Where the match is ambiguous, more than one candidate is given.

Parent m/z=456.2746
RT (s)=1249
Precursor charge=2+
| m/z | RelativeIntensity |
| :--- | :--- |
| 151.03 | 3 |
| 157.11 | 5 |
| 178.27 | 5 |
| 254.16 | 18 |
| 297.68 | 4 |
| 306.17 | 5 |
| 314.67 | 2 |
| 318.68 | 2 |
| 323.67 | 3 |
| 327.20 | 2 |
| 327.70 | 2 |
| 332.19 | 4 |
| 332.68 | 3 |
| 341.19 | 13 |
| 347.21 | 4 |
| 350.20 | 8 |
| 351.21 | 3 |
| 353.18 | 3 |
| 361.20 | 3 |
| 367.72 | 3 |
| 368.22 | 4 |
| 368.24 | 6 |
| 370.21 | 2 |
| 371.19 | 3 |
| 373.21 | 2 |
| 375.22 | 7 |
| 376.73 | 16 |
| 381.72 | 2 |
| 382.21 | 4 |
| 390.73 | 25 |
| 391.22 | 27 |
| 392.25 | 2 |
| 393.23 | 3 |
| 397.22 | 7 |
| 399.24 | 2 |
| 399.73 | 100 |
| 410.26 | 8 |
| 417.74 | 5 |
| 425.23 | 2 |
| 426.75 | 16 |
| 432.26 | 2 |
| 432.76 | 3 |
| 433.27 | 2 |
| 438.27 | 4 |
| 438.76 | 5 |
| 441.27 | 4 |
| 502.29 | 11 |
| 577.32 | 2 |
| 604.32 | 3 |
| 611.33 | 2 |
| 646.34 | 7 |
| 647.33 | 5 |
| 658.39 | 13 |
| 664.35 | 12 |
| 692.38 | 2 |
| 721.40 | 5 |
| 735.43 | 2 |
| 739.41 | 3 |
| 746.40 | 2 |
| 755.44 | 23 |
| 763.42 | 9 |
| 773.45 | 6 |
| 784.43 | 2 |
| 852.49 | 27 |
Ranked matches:
1. RPRPVSLS	toss-up, 60%
2. RPRSVPSI	long shot, 20%
3. RPRSPVSI	long shot, 10%
Measured neutral mass: 910.535 Da
Peak identities (first sequence):
254.16: b2
306.17: y3
392.25: b3-H2O
393.23: b3-NH3
410.26: b3
502.29: y5
658.39: y6
755.44: y7

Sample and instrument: Species sampled: Homo sapiens. HLA class I and II immunoaffinity purification (W6/32, Tü39, L243); peptides analysed in technical replicates on nanoElute-timsTOF Pro in PASEF mode with CID, or on Ultimate 3000-Orbitrap Fusion Lumos with CID/HCD, 90 min gradient. Was there a digestion step? No, the peptides were measured without protease treatment. The fragmentation method was CID.